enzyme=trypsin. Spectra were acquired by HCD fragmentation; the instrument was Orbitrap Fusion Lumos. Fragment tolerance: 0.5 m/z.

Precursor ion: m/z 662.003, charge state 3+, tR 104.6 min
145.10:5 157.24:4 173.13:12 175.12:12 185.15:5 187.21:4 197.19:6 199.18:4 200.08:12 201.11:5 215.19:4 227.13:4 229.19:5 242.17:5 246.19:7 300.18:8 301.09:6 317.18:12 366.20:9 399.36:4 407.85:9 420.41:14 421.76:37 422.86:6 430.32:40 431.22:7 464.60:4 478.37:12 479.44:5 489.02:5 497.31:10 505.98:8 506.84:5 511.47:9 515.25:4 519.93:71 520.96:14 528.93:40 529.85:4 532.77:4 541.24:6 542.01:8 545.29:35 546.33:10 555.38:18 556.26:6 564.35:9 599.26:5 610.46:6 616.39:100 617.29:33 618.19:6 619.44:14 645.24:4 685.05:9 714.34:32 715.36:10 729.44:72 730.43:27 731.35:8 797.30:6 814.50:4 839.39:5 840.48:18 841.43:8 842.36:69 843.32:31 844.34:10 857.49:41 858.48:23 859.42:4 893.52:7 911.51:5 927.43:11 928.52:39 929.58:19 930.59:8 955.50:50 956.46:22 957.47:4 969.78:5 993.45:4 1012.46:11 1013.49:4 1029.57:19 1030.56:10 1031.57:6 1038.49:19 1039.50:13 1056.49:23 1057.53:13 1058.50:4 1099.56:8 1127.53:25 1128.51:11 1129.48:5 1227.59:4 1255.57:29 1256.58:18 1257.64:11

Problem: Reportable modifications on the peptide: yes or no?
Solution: Yes. Modification(s): N-ethylmaleimide on C1.

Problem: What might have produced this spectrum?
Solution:
  C[Nethylmaleimide]DRVDQLTAQLADLAAR (confidence 99%)

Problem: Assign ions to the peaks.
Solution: [(616.39, "y(6)"), (729.44, "y(7)"), (519.93, "b(8)-H2O++"), (842.36, "b(6)"), (955.50, "b(7)"), (857.49, "y(8)"), (528.93, "b(8)++"), (430.32, "y(4)"), (928.52, "y(9)"), (421.76, "b(6)++"), (545.29, "y(5)"), (617.29, "y(6) 13C"), (714.34, "b(5)"), (843.32, "b(6) 13C"), (1255.57, "b(10)"), (730.43, "y(7) 13C"), (1127.53, "b(9)"), (858.48, "y(8) 13C"), (1056.49, "b(8)"), (956.46, "b(7) 13C"), (929.58, "y(9) 13C"), (1029.57, "y(10)"), (1038.49, "b(8)-H2O"), (840.48, "y(8)-NH3"), (1256.58, "b(10) 13C"), (555.38, "b(9)-H2O++"), (420.41, "y(8)-H2O++"), (619.44, "b(10)-H2O++"), (1057.53, "b(8) 13C"), (1039.50, "b(8)-H2O 13C"), (478.37, "b(7)++"), (317.18, "y(3)"), (175.12, "y(1)"), (1128.51, "b(9) 13C"), (927.43, "a(7)"), (1030.56, "y(10) 13C"), (546.33, "y(5) 13C"), (715.36, "b(5) 13C"), (685.05, "b(11)++"), (564.35, "b(9)++"), (300.18, "y(3)-NH3 or b(4)++"), (841.43, "y(8)-NH3 13C"), (246.19, "y(2)"), (431.22, "y(4) 13C"), (599.26, "b(4)"), (911.51, "y(9)-NH3"), (229.19, "y(2)-NH3"), (515.25, "y(10)++")]

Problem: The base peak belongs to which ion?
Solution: That peak, m/z 616.39, is y(6): the last 6 residues (ADLAAR), charge 1+.

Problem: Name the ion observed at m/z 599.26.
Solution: The annotation at m/z 599.26 is b(4), which stands for the first 4 residues (CDRV), charge 1+.